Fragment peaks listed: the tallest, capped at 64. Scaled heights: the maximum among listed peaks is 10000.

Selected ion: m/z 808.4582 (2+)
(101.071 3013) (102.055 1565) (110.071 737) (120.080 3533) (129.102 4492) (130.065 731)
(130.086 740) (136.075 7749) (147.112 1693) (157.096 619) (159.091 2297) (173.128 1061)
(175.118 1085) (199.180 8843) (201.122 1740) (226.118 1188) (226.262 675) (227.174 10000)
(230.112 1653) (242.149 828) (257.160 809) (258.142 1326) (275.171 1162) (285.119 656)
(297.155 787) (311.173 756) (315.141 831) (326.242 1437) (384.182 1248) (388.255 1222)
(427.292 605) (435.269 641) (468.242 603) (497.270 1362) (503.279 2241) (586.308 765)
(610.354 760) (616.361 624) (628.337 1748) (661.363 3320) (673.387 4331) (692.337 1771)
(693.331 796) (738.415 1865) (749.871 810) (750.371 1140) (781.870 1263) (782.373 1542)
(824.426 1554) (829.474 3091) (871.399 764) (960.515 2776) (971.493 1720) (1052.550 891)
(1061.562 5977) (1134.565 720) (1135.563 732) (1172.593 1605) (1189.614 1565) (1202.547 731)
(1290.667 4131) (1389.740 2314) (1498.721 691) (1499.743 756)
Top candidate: LIVTQTMK(+27.99)GLDIQK
P(correct): 0.90
PTMs: formylation on K8
Calculated mass: 1614.9015 Da
Share of listed intensity explained: 58%
Bonds covered: 12 of 13
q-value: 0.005
Protein: Beta-lactoglobulin (LGB, P02754)
Protein's organism: Bos taurus
Observed mass: 1614.902 Da
Order taken from the database: none
Peak labels:
mz,ion
101.071,immonium Q
129.102,y1-18
130.086,y1-17
147.112,y1
173.128,VT-28 internal
199.180,a2
201.122,VT internal
227.174,b2
230.112,TQ internal
242.149,IQ internal
257.160,y2-18
258.142,y2-17
275.171,y2
326.242,b3
388.255,y3
427.292,b4
503.279,y4
586.308,y10-18^2
616.361,y5
673.387,y6
829.474,y7
960.515,y8
1061.562,y9
1172.593,y10-17
1189.614,y10
1290.667,y11
1389.740,y12

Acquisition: The digestion used trypsin. The data come from Orbitrap Exploris 480.